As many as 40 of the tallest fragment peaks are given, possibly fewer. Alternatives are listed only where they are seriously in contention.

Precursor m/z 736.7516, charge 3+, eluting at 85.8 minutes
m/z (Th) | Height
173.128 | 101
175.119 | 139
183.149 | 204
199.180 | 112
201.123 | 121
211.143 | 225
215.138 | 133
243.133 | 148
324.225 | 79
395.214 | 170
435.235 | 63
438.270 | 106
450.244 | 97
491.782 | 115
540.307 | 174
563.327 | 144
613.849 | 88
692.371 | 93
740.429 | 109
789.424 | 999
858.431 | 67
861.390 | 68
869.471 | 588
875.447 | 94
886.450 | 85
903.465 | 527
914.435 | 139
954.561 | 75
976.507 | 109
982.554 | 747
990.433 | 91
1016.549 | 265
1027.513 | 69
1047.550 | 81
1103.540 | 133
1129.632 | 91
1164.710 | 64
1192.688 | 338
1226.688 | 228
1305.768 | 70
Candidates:
* ELREVIELPLLNPELFQR	0.98
Calculated monoisotopic mass: 2207.2314 Da; Matched intensity: 82%; Cleavages seen: 12 of 17; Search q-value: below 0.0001; Protein match: AAA+ ATPase domain-containing protein (100117671, A0A7M7IML9); Taxon: Nasonia vitripennis
Identified fragments: y6 (789.424), b8 (982.554), b7 (869.471), y7 (903.465), b10 (1192.688), y8 (1016.549), y10 (1226.688), internal LP (211.143), internal LP-CO (183.149), b9++ (540.307), y6++ (395.214), b2 (243.133), y4 (563.327), y1 (175.119), a2 (215.138), b8++ (491.782), b6 (740.429), internal PLLN (438.270), y3 (450.244), y5 (692.371), y9 (1129.632), y10++ (613.849), internal LPL (324.225), a8 (954.561), b11 (1305.768), b7++ (435.235)

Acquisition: Organism of origin: Nasonia vitripennis. Proteolytic enzyme: trypsin. Acquisition was done on Q Exactive HF.